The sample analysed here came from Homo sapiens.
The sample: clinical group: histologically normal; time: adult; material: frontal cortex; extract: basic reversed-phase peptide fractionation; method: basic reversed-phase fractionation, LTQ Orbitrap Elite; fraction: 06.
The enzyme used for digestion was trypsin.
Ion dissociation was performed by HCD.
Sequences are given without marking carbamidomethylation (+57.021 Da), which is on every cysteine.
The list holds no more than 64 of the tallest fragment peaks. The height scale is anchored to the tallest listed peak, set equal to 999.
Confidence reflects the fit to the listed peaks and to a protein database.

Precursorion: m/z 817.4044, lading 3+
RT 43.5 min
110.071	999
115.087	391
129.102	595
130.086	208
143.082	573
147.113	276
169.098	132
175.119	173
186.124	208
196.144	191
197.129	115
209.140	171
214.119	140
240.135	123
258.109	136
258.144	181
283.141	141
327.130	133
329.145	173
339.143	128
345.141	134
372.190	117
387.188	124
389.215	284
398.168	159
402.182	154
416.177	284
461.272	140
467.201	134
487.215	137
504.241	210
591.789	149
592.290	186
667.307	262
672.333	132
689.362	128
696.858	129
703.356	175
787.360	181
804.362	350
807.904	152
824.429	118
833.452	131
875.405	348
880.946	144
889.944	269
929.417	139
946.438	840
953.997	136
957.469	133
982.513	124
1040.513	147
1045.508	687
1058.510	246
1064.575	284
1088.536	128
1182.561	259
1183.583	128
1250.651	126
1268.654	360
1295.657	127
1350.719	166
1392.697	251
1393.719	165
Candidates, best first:
1. AAADSAGKN(deam)GLTPLHVAAHYDNQK, confident
Molecular formula: C105H164N32O36 | Precursor mass error: -2.9 ppm | Backbone bonds with an ion: 21 of 23 | Organism: Homo sapiens | Precursor neutral mass: 2449.191 Da
Annotated peaks: 110.071 H immonium | 946.438 y8 | 1045.508 y9 | 129.102 y1-H2O | 143.082 b2 | 115.087 a2 | 1268.654 b14 | 804.362 y6 | 875.405 y7 | 389.215 y3 | 416.177 b5 | 147.113 y1 | 889.944 y16^2+ | 667.307 y5 | 1182.561 y10 | 1392.697 y12 | 1058.510 b12 | 504.241 y4 | 186.124 a3 | 130.086 y1-NH3 | 592.290 y10^2+ M+1 | 787.360 b9 | 258.144 y2-NH3 | 703.356 b15^2+ | 329.145 b4 | 398.168 b5-H2O | 591.789 y10^2+ | 1040.513 b12-H2O | 880.946 y16-H2O^2+ | 214.119 b3 | 929.417 y8-NH3 | 487.215 b6 | 953.997 y17^2+ | 258.109 internal AAD | 345.141 internal AADS | 957.469 b11 | 672.333 b8 | 696.858 y12^2+ | 1088.536 b22^2+ | 1295.657 y11 | 1250.651 b14-H2O | 982.513 y18^2+ | 387.188 internal N(deam)GLT | 372.190 y3-NH3